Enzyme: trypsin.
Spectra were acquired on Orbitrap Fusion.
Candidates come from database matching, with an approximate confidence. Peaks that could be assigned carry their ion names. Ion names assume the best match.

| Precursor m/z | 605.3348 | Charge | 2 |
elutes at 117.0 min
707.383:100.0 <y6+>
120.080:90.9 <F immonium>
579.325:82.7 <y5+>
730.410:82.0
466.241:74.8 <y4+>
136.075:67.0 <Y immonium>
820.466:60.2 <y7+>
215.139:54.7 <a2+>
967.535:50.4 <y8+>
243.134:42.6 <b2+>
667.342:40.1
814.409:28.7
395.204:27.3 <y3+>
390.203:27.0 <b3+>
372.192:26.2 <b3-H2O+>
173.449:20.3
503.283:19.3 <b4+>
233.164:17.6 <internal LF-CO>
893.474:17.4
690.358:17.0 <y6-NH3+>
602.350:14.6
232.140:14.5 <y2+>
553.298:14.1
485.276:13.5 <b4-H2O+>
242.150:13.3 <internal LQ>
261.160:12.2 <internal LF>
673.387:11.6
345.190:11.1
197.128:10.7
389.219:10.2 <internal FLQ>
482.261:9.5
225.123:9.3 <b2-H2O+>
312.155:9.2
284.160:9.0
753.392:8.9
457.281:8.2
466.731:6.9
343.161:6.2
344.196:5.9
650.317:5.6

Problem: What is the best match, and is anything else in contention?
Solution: ELFLQIAYGR
Estimated probability: 0.99
Lower-ranked matches: -

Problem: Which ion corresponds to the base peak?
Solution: The signal at m/z 707.383 is annotated y6+: the last 6 residues (QIAYGR), charge 1+.

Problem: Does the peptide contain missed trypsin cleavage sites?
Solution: No missed cleavages.